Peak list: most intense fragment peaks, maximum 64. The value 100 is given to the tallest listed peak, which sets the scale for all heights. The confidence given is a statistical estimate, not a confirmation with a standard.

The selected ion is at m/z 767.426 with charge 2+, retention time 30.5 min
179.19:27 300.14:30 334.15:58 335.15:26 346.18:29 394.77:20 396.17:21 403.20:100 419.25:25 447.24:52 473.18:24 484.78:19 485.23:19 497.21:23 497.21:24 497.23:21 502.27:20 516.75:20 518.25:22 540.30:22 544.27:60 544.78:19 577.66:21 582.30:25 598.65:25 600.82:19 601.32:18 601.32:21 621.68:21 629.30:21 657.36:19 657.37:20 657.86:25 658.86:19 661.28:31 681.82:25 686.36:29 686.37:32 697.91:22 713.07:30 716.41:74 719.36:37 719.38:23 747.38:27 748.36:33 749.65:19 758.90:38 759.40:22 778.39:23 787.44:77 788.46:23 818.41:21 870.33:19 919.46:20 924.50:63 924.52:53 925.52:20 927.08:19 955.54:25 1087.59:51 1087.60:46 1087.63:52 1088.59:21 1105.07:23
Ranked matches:
- YGLIYHATLVGQAK | 99%
PTMs: none | Chemical formula: C72H112N18O19 | Matched intensity: 45% | Bond coverage: 11 of 13 | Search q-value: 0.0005 | Observed mass: 1532.837 Da
Assigned peaks: y3 346.18, y4 403.20, y5 502.27, y7 716.41, y8 787.44, y9 924.50, y10 1087.63, y10^2 544.27, y11^2 600.82, y12^2 657.37, y13^2 686.37, b3 334.15, b4 447.24, b6 747.38, b7 818.41, b8 919.46, y5-NH3 485.23, a4 419.25, a5 582.30, a6 719.36, y8 M+1 788.46, y10 M+1 1088.59

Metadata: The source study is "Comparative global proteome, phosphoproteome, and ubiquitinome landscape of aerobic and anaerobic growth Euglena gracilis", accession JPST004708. Source organism: Euglena gracilis. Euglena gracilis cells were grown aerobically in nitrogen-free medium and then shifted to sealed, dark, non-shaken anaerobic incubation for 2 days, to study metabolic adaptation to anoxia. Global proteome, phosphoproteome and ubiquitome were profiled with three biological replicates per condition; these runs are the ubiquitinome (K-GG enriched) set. The sample: strain: NIES-48; material: cells; treatment: anaerobic (sealed, dark, no shaking, 2 days); medium: nitrogen-free modified Cramer-Myers medium pH 3.5; extract: K-epsilon-GG ubiquitin remnant peptide enrichment; method: timsTOF HT, 60 min gradient, DDA. The peptides result from digestion with trypsin. Expect fragment mass errors of up to 0.5 m/z.